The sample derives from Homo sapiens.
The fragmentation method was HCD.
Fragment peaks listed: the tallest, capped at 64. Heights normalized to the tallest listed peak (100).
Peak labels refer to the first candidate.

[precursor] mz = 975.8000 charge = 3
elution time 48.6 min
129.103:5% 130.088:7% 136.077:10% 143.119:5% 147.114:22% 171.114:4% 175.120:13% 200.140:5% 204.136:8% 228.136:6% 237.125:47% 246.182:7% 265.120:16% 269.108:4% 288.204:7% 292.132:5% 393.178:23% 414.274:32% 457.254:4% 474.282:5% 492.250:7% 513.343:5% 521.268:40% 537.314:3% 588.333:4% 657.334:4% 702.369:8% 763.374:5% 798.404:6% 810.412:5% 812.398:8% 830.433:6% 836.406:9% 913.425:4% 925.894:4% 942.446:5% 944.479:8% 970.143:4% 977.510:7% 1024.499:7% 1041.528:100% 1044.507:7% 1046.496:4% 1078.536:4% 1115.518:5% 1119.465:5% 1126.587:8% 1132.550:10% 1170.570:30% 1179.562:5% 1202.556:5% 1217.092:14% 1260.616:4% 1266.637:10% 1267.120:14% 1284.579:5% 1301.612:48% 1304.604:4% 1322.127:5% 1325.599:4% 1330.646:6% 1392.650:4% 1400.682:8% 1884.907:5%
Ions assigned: 136.077 = imm. Y; 175.120 = y1; 200.140 = QV-CO internal; 228.136 = QV internal; 237.125 = YT-CO internal; 265.120 = YT internal; 288.204 = y2; 292.132 = YQ internal; 393.178 = TYQ internal; 457.254 = y3-NH3; 474.282 = y3; 492.250 = TYQV internal; 521.268 = y8^2+; 588.333 = y4; 702.369 = y5; 830.433 = y6; 944.479 = y7; 1024.499 = y8-NH3; 1041.528 = y8; 1170.570 = y9; 1284.579 = y10-NH3; 1301.612 = y10; 1400.682 = y11
ID: N[+0.9840]YTPIRTYQVC[+57.0215]QVMEPNQNNWLR
Probability: 0.40
Alternative assignments: NYTPIRTYQ[+0.9840]VC[+57.0215]QVMEPNQNNWLR, 0.25; NYTPIRTYQVC[+57.0215]QVMEPNQNNWLR isolated at M+1, 0.20; NYTPIRTYQVC[+57.0215]Q[+0.9840]VMEPNQNNWLR, 0.15
Protein: Ephrin type-A receptor 7 (EPHA7, Q15375)
Precursor neutral mass: 2924.378 Da